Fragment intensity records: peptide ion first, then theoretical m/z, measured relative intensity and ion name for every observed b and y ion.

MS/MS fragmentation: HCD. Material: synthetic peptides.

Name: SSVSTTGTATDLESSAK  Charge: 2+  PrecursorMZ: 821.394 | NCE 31
147.1128	7	y1
175.0713	7	b2
218.1499	5	y2
274.1397	4	b3
305.1819	9	y3
361.1718	5	b4
392.2140	26	y4
521.2566	12	y5
634.3406	20	y6
641.3121	6	y13++
721.3363	6	b8
749.3676	24	y7
850.4153	46	y8
921.4524	56	y9
1022.5001	39	y10
1079.5215	100	y11
1180.5692	75	y12
1281.6168	31	y13
1368.6489	16	y14

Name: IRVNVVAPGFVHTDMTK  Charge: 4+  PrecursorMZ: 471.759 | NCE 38
147.1128	34	y1
242.1555	6	b4++
248.1605	17	y2
270.1924	9	b2
291.6897	2	b5++
366.6709	6	y6++
369.2609	4	b3
378.1867	8	y10+++
379.2010	13	y3
416.2051	4	y7++
425.2689	1	b8++
483.3038	89	b4
494.2279	9	y4
518.2501	6	y9++
566.7764	19	y10++
582.3722	100	b5
595.2756	22	y5
681.4406	19	b6
732.3345	29	y6
752.4777	4	b7
831.4029	11	y7
978.4713	7	y8
1035.4928	12	y9
1132.5455	1	y10

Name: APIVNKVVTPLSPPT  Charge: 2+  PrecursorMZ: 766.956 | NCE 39
120.0655	1	y1
169.0972	10	b2
217.1183	79	y2
282.1812	10	b3
314.1711	100	y3
381.2496	7	b4
401.2031	3	y4
495.2926	5	b5
510.3160	1	b10++
611.3399	1	y6
623.3875	4	b6
712.3876	1	y7
722.4559	5	b7
821.5244	2	b8
922.5720	2	b9
1019.6248	1	b10
1132.7089	1	b11
1219.7408	1	b12

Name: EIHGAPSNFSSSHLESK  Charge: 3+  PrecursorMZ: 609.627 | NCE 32
147.1128	23	y1
234.1448	80	y2
243.1339	6	b2
254.6293	1	b5++
303.1557	8	b6++
307.1689	10	y5++
346.6718	2	b7++
350.6848	10	y6++
363.1874	24	y3
380.1928	56	b3
394.2009	16	y7++
403.6932	8	b8++
437.2143	21	b4
437.7169	24	y8++
476.2715	31	y4
477.2274	6	b9++
508.2514	78	b5
511.2511	20	y9++
520.7434	3	b10++
564.2595	28	b11++
568.2725	5	y10++
605.3042	3	b6
611.7886	10	y11++
613.3304	28	y5
660.3149	58	y12++
676.3049	21	b13++
692.3362	13	b7
695.8335	5	y13++
700.3624	33	y6
724.3442	14	y14++
732.8469	4	b14++
787.3945	74	y7
792.8737	17	y15++
797.3682	8	b15++
806.3792	69	b8
840.8843	1	b16++
874.4265	100	y8
953.4476	6	b9
1021.4949	22	y9
1040.4796	2	b10
1135.5378	8	y10
1214.5437	5	b12
1222.5698	7	y11
1319.6227	5	y12
1351.6025	1	b13
1390.6598	1	y13

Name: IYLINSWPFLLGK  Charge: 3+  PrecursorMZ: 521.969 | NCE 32
147.1128	17	y1
204.1343	14	y2
277.1547	61	b2
317.2183	20	y3
337.7154	45	y6++
390.2387	19	b3
430.3024	18	y4
577.3708	12	y5
674.4236	100	y6
1061.5779	10	y9

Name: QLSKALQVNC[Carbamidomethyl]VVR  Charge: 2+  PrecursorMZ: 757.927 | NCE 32
175.1190	45	y1
242.1499	20	b2
274.1874	9	y2
329.1819	8	b3
528.3140	16	b5
533.2864	13	y4
593.8399	21	y10++
637.3559	28	y11++
647.3293	24	y5
746.3978	48	y6
874.4564	72	y7
987.5404	73	y8
1058.5775	100	y9
1186.6725	19	y10
1273.7045	61	y11

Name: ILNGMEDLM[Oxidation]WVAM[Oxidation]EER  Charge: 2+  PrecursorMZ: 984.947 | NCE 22
175.1190	7	y1
433.2041	25	y3
580.2396	27	y4
651.2767	100	y5
750.3451	26	y6
773.3498	12	b7
871.8628	56	y14++
936.4244	52	y7
1033.4692	24	b9
1083.4598	34	y8
1311.5708	26	y10
1318.6171	27	b11
1440.6134	12	y11

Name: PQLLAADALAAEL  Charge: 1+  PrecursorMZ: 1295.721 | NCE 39
132.1019	1	y1
226.1186	100	b2
261.1445	1	y2
339.2027	76	b3
452.2867	16	b4
523.3239	8	b5
594.3610	5	b6
709.3879	5	b7
780.4250	2	b8
893.5091	1	b9

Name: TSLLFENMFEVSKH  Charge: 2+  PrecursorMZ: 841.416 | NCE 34
156.0768	100	y1
189.0870	18	b2
302.1711	31	b3
371.2037	15	y3
415.2551	7	b4
470.2722	5	y4
496.2369	4	y8++
599.3148	7	y5
746.3832	7	y6
877.4236	7	y7
991.4666	12	y8
1120.5092	12	y9
1267.5776	21	y10
1380.6616	7	y11

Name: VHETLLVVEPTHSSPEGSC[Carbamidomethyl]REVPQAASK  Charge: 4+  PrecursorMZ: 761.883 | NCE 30
147.1128	15	y1
234.1448	34	y2
237.1346	89	b2
305.1819	8	y3
347.2001	8	b6++
366.1772	17	b3
376.2191	10	y4
396.7343	23	b7++
446.2686	16	b8++
467.2249	10	b4
580.3090	28	b5
601.3304	29	y6
609.6199	39	y17+++
643.3024	10	y18+++
645.3170	17	y12++
675.6533	67	y19+++
678.3695	10	b12++
687.3300	5	b19+++
693.3930	61	b6
718.6675	8	y20+++
721.8856	7	b13++
751.6903	14	y21+++
758.3646	27	y14++
784.7131	19	y22+++
792.4614	67	b7
801.8807	25	y15++
815.4007	13	b22+++
822.4078	17	y23+++
845.3967	67	y16++
878.4492	10	b16++
890.4378	17	b24+++
891.5298	18	b8
893.7851	10	y25+++
913.9261	28	y17++
936.7993	40	y26+++
937.7958	33	b26+++
964.4500	20	y18++
1012.9764	100	y19++
1020.5724	31	b9
1077.4977	21	y20++
1127.0319	28	y21++
1176.5660	23	y22++
1233.1082	8	y23++

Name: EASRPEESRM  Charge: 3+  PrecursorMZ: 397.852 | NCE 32
150.0583	4	y1
306.1594	4	y2
374.6683	23	y6++
393.1915	57	y3
452.7189	18	y7++
496.2349	100	y8++
522.2341	44	y4
531.7535	30	y9++
651.2767	31	y5
748.3294	50	y6